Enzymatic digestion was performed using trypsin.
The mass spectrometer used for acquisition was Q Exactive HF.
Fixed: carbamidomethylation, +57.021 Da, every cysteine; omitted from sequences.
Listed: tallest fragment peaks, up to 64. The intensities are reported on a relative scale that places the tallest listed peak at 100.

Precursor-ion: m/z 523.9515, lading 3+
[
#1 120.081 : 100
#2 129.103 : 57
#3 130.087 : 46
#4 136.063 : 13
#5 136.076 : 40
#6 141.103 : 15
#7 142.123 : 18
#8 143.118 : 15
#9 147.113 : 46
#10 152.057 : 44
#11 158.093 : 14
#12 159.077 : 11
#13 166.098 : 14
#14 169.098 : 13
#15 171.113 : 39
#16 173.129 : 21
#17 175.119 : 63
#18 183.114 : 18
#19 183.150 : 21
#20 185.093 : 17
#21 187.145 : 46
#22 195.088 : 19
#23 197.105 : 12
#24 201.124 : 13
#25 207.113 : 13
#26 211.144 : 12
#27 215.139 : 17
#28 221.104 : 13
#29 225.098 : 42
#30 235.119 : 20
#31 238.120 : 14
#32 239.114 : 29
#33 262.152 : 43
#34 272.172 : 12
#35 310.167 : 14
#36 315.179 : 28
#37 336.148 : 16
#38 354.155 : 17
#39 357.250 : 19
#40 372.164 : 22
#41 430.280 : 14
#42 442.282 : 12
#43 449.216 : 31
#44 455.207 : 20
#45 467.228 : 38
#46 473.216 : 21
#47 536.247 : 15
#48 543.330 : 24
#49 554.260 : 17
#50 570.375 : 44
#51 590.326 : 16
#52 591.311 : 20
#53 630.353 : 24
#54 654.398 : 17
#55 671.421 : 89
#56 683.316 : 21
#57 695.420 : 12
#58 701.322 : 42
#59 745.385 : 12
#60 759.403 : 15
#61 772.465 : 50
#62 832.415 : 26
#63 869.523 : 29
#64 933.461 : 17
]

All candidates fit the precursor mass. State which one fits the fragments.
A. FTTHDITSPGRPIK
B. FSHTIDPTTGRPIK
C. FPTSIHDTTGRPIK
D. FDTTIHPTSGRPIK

B
Count the b and y ions that match: 3 for A, 9 for B, 5 for C and 3 for D.

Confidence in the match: 99%
Interpreted peaks:
m/z 147.113: y1
m/z 357.250: y3
m/z 570.375: y5
m/z 671.421: y6
m/z 772.465: y7
m/z 869.523: y8
m/z 372.164: b3
m/z 473.216: b4
m/z 701.322: b6
m/z 129.103: y1-H2O
m/z 130.087: y1-NH3
m/z 654.398: y6-NH3
m/z 354.155: b3-H2O
m/z 455.207: b4-H2O
m/z 683.316: b6-H2O
m/z 207.113: a2
m/z 315.179: internal TGR
m/z 467.228: internal HTID
m/z 120.081: imm F
Looks chimeric with: LTSDAEALAR (2+), giving y1 175.119, b2 215.139, y4 430.280, y6 630.353, y7 745.385, y8 832.415, y9 933.461